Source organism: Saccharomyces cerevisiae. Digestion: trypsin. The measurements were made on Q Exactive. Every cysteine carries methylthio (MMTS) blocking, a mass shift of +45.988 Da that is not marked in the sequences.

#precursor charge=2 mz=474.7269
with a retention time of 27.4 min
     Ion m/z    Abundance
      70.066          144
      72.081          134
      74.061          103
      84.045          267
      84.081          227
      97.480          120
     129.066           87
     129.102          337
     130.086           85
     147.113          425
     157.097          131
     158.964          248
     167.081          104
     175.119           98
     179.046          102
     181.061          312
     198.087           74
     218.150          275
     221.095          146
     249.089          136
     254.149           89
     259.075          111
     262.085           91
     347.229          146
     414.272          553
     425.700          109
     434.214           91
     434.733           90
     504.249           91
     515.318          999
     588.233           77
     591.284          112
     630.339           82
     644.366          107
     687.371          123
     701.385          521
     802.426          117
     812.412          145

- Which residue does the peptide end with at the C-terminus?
  K, lysine.

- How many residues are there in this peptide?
  Peptide length = 9 residues.

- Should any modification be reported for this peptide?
  Yes, it has oxidation on M2.

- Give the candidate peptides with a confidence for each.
  NM(ox)GDPATVK (0.99)

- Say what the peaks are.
  imm. P (70.066), imm. V (72.081), imm. T (74.061), imm. K-NH3 (84.081), y1-H2O (129.102), y1-NH3 (130.086), y1 (147.113), b2-CH4SO (198.087), b2 (262.085), y3 (347.229), y5 (515.318), y6 (630.339), y7 (687.371)

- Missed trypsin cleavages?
  No.